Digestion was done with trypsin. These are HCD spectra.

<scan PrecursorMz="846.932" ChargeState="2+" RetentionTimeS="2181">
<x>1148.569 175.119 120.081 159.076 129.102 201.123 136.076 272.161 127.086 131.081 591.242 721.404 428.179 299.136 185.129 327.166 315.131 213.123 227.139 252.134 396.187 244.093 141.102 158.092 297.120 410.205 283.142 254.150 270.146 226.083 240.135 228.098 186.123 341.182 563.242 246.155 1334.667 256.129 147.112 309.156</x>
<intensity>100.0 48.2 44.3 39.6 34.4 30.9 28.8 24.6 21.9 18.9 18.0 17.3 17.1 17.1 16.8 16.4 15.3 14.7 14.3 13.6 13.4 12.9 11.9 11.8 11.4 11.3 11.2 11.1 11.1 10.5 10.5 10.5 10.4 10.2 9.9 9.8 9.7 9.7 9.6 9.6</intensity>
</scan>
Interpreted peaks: [(131.081, "a2"), (136.076, "immonium Y"), (158.092, "y1-NH3"), (159.076, "b2"), (175.119, "y1"), (185.129, "int(AL)"), (201.123, "int(LS)"), (226.083, "int(NE-H2O)"), (244.093, "int(NE)"), (246.155, "y2"), (254.150, "b3-H2O"), (272.161, "b3"), (299.136, "int(PSN)"), (341.182, "b4-H2O"), (428.179, "int(PSNE)"), (591.242, "int(PSNEY)"), (721.404, "y6"), (1148.569, "y10"), (1334.667, "y12")]
Sequence: SALSSVPSNEYVNVAR, 0.90
Mods: none; Elemental formula: C72H117N21O26; Monoisotopic mass: 1691.8479 Da; Matched intensity: 59%; Bond coverage: 7 of 15; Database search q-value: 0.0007; Observed mass: 1691.849 Da; Peptide ends: one end was not made by the enzyme; Order taken from the database: S1-A2, S5-V6, P7-E10, Y11-V14